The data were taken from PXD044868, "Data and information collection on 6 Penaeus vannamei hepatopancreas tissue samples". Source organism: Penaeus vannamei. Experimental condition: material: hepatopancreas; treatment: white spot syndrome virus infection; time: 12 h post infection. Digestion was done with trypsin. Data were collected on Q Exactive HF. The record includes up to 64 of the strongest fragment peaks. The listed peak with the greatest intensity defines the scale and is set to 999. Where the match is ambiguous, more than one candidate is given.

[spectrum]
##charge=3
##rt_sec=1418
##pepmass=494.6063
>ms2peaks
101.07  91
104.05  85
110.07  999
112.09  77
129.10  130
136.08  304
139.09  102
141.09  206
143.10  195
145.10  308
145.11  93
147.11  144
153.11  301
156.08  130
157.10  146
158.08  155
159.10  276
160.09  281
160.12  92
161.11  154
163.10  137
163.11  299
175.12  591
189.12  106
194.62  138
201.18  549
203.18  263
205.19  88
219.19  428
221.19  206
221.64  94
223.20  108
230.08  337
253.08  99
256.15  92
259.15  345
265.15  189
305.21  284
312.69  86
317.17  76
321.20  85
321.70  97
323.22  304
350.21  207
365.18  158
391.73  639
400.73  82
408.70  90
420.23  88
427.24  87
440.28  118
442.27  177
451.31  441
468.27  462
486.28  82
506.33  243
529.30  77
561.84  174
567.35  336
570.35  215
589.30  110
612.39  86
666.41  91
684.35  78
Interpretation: (itraq8)-YVVSPDEGRR
Estimated probability: 0.99
Chemical formula: C57[13C]7H104N19[15N]O20; Theoretical neutral mass: 1480.7941 Da; Bond coverage: 7 of 9; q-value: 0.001; Source protein: Large proline-rich protein BAG6 (C7M84_006138, A0A423TG42); Order not shown by the fragments: P5-D6, G8-R9
Fragment matches: {"immonium R-NH3": 112.09, "immonium Y": 136.08, "y1": 175.12, "y3²⁺": 194.62, "y4²⁺": 259.15, "y6²⁺": 365.18, "y7²⁺": 408.70, "a1": 440.28, "b1": 468.27, "b2": 567.35, "b3": 666.41}